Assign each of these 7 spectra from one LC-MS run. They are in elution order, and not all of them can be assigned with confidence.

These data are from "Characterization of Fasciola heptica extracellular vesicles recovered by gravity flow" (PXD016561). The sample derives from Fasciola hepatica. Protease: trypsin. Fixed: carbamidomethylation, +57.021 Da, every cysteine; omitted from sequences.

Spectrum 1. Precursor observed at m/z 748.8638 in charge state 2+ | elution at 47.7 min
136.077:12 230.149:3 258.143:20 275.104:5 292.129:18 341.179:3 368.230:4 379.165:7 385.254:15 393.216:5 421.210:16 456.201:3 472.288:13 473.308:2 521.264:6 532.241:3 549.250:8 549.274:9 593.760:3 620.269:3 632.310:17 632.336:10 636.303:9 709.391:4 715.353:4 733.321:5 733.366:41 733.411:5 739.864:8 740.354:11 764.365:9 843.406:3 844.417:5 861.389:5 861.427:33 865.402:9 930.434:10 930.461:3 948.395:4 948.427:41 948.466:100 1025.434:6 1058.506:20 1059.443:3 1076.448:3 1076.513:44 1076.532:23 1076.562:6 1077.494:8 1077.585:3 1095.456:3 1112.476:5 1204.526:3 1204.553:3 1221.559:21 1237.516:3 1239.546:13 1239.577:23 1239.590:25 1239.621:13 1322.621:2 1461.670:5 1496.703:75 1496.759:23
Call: SGIYQSQTCSPLR [near certain]
Annotated peaks: 136.077: immonium Y | 230.149: a_3 | 258.143: b_3 | 292.129: YQ internal | 368.230: y_3-NH3 | 385.254: y_3 | 393.216: a_4 | 421.210: b_4 | 472.288: y_4 | 532.241: b_5-NH3 | 549.274: b_5 | 632.310: y_5 | 636.303: b_6 | 715.353: y_6-H2O | 733.366: y_6 | 739.864: prec-H2O²⁺ | 740.354: prec-NH3²⁺ | 764.365: b_7 | 843.406: y_7-H2O | 861.427: y_7 | 865.402: b_8 | 930.434: y_8-H2O | 948.466: y_8 | 1025.434: b_9 | 1058.506: y_9-H2O | 1076.513: y_9 | 1095.456: b_10-NH3 | 1112.476: b_10 | 1221.559: y_10-H2O | 1239.577: y_10 | 1322.621: b_12

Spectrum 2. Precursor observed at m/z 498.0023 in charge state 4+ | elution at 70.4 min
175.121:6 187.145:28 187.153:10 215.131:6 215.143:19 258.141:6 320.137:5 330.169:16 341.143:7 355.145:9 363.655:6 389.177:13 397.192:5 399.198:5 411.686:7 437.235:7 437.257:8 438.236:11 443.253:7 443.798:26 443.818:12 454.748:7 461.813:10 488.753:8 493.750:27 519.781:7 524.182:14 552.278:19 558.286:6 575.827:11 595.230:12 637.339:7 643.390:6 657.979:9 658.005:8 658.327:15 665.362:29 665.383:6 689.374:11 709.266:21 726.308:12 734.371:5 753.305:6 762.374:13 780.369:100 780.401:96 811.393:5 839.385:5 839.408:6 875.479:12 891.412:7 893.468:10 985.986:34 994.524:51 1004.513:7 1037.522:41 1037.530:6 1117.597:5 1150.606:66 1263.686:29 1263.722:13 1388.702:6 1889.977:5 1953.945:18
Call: QAHGM(+15.99)ANILEDRFTLEK [very likely]
Annotated peaks: 258.141: y_2-H2O | 320.137: b_3-NH3 | 355.145: b_7-NH3²⁺ | 363.655: b_7²⁺ | 411.686: b_8-NH3²⁺ | 454.748: y_7²⁺ | 493.750: prec-NH3⁴⁺ | 595.230: b_6-NH3 | 689.374: y_11²⁺ | 709.266: b_7-NH3 | 726.308: b_7 | 811.393: a_8 | 839.385: b_8 | 1037.530: y_8 | 1150.606: y_9 | 1263.686: y_10

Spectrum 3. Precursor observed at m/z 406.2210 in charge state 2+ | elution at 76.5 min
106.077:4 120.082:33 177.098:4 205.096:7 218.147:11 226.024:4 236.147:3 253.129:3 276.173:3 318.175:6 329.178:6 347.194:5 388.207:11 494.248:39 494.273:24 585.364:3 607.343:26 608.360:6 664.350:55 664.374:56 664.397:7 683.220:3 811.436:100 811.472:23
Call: FGIFEAK [near certain]
Annotated peaks: 120.082: immonium F | 205.096: b_2 | 218.147: y_2 | 318.175: b_3 | 329.178: y_3-H2O | 347.194: y_3 | 607.343: y_5 | 664.374: y_6 | 811.436: prec

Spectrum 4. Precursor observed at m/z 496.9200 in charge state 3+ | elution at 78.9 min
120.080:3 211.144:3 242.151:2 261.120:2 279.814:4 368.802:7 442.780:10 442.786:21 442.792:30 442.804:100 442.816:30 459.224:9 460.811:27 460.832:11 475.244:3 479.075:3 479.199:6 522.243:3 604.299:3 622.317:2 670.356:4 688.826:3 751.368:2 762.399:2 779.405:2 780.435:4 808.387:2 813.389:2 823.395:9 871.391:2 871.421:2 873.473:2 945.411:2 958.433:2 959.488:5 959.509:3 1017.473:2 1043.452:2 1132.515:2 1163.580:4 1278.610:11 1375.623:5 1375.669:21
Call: LPDGFSTTSHLWK [very likely]
Annotated peaks: 120.080: immonium F | 211.144: b_2 | 459.224: y_12³⁺ | 522.243: b_10²⁺ | 670.356: y_5 | 959.488: y_8 | 1163.580: y_10 | 1278.610: y_11 | 1375.669: y_12

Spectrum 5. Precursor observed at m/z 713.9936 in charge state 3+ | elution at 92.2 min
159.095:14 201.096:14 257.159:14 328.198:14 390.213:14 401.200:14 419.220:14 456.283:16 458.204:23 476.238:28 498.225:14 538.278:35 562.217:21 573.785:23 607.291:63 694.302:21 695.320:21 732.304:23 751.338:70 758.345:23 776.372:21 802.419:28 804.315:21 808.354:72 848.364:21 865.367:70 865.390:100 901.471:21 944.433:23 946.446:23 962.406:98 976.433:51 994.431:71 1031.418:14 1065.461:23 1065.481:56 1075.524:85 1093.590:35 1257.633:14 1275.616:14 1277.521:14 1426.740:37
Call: LPEGYDTWIAEGGGSMSGGQK [very likely]
Annotated peaks: 257.159: y_2-H2O | 476.238: y_5 | 562.217: PEGYD internal | 607.291: y_6 | 751.338: y_8 | 758.345: b_7-H2O | 808.354: y_9 | 848.364: y_10-NH3 | 865.390: y_10 | 944.433: b_8-H2O | 976.433: y_11-H2O | 994.431: y_11 | 1065.461: y_12 | 1075.524: b_9

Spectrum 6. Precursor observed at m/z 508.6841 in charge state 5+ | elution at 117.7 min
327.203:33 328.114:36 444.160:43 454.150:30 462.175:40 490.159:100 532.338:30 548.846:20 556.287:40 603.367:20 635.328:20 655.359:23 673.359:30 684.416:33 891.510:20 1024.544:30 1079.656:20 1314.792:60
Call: GLHLAYLLLTVAYSPQDPNTKPK [toss-up]
Annotated peaks: 327.203: TKP internal | 556.287: y_10²⁺ | 655.359: b_6 | 684.416: y_6 | 1024.544: y_9

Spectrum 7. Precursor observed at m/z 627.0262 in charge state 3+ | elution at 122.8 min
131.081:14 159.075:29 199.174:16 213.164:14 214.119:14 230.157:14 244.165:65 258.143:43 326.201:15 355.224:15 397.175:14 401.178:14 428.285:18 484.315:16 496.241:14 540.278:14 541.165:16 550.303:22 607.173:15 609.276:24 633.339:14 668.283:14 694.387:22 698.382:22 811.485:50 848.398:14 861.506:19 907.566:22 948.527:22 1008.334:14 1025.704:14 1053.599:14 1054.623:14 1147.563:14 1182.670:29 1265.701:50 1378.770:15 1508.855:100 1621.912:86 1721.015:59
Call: SAVLLNVEFIVEHAIPK [near certain]
Annotated peaks: 131.081: a_2 | 159.075: b_2 | 214.119: NV internal | 244.165: y_2 | 258.143: b_3 | 428.285: y_4 | 484.315: b_5 | 694.387: y_6 | 698.382: y_12²⁺ | 811.485: y_14²⁺ | 1053.599: y_9 | 1182.670: y_10 | 1508.855: y_13 | 1621.912: y_14 | 1721.015: y_15